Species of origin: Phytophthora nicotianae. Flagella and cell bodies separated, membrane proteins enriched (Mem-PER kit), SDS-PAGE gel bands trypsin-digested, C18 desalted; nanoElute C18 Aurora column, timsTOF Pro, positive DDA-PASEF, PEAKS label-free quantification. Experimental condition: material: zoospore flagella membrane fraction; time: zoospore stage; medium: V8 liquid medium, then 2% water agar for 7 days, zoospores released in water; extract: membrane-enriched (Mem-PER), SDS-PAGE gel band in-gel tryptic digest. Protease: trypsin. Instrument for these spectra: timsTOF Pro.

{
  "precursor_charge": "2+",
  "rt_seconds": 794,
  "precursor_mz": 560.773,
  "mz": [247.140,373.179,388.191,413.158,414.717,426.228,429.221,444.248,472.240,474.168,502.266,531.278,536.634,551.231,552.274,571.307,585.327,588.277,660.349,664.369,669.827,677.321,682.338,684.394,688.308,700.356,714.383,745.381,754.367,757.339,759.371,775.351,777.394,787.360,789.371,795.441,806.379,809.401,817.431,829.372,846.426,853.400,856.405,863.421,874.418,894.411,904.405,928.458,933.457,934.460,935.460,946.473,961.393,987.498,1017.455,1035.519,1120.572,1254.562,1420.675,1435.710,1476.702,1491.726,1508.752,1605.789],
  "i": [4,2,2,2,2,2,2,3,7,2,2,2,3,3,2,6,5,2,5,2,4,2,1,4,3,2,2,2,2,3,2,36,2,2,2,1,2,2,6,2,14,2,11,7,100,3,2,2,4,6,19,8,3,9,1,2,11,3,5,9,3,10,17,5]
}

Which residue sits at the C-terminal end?
Aspartate [D].

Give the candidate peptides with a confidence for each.
SSEVKEDVID 99%

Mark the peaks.
mz,ion
444.248,int. SEVK
472.240,int. VKED
531.278,b5+
700.356,y6-H2O+
757.339,b7-H2O+
775.351,b7+
817.431,y7+
846.426,a8+
856.405,b8-H2O+
874.418,b8+
928.458,y8-H2O+
946.473,y8+
987.498,b9+

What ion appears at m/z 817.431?
It is y7+ at m/z 817.431: the last 7 residues (VKEDVID), charge 1+.

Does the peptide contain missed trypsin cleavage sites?
Yes; the enzyme missed 1, after K5.

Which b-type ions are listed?
b5, b7, b8 and b9.

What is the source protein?
Ca2:Cation Antiporter (CaCA) Family (AM587_10002516, W2MDT9), residues 224 to 233.